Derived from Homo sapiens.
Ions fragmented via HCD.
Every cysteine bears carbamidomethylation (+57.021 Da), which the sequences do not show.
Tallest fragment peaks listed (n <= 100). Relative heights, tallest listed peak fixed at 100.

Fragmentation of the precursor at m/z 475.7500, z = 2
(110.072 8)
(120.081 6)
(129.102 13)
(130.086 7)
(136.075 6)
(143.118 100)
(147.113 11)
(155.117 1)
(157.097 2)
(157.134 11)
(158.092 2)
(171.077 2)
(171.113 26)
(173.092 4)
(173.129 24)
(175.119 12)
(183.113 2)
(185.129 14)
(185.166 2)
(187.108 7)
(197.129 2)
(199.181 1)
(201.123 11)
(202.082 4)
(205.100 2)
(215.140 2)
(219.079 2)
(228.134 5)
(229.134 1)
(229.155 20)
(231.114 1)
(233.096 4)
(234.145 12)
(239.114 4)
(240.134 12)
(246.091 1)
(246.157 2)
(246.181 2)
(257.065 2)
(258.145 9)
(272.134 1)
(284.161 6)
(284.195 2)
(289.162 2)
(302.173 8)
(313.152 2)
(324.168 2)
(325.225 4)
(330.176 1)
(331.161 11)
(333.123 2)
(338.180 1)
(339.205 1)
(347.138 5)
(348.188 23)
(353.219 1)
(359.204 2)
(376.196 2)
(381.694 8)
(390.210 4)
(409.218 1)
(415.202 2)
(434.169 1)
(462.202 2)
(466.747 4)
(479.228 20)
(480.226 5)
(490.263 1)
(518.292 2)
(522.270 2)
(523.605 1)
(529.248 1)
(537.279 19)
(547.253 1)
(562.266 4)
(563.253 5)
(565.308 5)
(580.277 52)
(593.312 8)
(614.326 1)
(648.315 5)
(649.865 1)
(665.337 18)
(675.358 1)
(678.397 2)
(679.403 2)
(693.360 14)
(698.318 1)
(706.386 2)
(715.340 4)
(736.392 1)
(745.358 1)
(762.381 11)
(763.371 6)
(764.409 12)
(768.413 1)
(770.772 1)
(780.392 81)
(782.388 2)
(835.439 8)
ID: GISLTMNSK
Reliability: 99%
Also possible: none close
Modifications: none
Bond coverage: 7 of 8
Neutral mass: 949.485 Da
Residues the ladder does not order: G1-I2
Assignments: 147.113: y1, 234.145: y2, 348.188: y3, 479.228: y4, 580.277: y5, 693.360: y6, 780.392: y7, 171.113: b2, 258.145: b3, 129.102: y1-H2O, 130.086: y1-NH3, 330.176: y3-H2O, 331.161: y3-NH3, 462.202: y4-NH3, 231.114: y4-H2O++, 562.266: y5-H2O, 563.253: y5-NH3, 338.180: y6-H2O++, 762.381: y7-H2O, 763.371: y7-NH3, 381.694: y7-H2O++, 240.134: b3-H2O, 353.219: b4-H2O, 143.118: a2, 466.747: p-H2O++, 173.129: int(IS-CO), 183.113: int(IS-H2O), 197.129: int(LT-H2O), 201.123: int(IS), 202.082: int(NS), 205.100: int(TM-CO), 215.140: int(LT), 233.096: int(TM), 246.091: int(MN), 284.161: int(SLT-H2O), 302.173: int(SLT), 333.123: int(MNS), 347.138: int(TMN), 434.169: int(TMNS)